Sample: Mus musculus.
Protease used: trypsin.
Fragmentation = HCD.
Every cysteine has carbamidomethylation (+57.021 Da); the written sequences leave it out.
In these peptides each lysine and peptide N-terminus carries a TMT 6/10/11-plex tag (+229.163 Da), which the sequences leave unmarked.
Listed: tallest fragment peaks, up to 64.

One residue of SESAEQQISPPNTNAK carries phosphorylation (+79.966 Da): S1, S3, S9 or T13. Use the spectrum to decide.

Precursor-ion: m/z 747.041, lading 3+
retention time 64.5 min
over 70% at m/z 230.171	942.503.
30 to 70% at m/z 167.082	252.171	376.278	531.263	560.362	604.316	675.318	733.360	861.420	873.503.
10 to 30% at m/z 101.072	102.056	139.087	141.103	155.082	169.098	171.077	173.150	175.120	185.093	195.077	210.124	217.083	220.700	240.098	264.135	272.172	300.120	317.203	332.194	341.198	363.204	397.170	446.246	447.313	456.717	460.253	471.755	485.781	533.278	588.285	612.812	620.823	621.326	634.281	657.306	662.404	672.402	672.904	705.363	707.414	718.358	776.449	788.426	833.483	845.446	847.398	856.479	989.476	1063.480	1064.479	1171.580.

Position of the modification: S9. Written out: SESAEQQIS(+79.97)PPNTNAK. A modification at S9 accounts for y7++ at 485.781, y4 at 662.404 and y6 at 873.503, whereas one at T13 does not. Modification at S9 explains b4 at 604.316, b5 at 733.360 and b6 at 861.420; modification at S3 does not. A modification at S9 accounts for b4 at 604.316, b5 at 733.360 and b6 at 861.420, whereas one at S1 does not.

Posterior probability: 99%
Identified fragments:
mz,ion
376.278,y1
447.313,y2
662.404,y4
776.449,y5
873.503,y6
485.781,y7++
317.203,b1
446.246,b2
533.278,b3
604.316,b4
733.360,b5
861.420,b6
989.476,b7
856.479,y6-NH3
1171.580,b9-H3PO4
705.363,a5
101.072,immonium Q
102.056,immonium E
230.171,whole tag